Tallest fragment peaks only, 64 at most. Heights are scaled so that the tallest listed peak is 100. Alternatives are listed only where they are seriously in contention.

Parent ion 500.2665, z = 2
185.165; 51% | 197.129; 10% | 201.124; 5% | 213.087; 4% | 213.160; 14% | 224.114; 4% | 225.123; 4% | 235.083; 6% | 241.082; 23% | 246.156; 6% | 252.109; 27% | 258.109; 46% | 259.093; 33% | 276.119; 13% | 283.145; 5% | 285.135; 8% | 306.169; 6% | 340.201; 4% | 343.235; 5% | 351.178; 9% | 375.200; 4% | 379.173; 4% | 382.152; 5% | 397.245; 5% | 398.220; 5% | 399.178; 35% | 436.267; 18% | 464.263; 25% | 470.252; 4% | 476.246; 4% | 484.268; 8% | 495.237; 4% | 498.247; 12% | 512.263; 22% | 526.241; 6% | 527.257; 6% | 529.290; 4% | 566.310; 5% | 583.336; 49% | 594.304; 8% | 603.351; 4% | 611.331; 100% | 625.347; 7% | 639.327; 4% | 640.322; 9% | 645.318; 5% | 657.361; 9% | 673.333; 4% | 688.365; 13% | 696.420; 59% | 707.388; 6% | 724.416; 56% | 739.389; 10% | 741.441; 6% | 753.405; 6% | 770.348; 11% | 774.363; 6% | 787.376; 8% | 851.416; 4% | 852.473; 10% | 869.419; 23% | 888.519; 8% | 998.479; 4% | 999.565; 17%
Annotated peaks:
y2 +QE	276.119
y5 +HFI	673.333
y6 +N	787.376
b2 +LV	213.160
b4 +NH	464.263
b5 +F	611.331
b5^2+	306.169
b6 +I	724.416
b7 +Q	852.473
y2-18	258.109
y2-17	259.093
y6-17	770.348
y7-17	869.419
b5-17	594.304
b6-17	707.388
a2	185.165
a4	436.267
a5	583.336
a6	696.420
NH-28 internal	224.114
NH internal	252.109
HF internal	285.135
VNH internal	351.178
HFI internal	398.220
NHF internal	399.178
VNHF internal	498.247
NHFI internal	512.263
What it could be: {"LVNHFIQE": 0.99}
Mods: none
Error: -0.1 ppm
Matched intensity: 74%
Bond coverage: 6 of 7
Residues whose order the peaks leave open: L1-V2

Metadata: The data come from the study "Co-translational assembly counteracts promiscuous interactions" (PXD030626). The origin of the sample is Saccharomyces cerevisiae. Conditions of this sample: material: affinity pull-down eluate. Peptides were generated by digestion with trypsin. Acquisition instrument: Orbitrap Fusion Lumos. Fragments with a clear isotope pattern were recalculated as singly charged ions.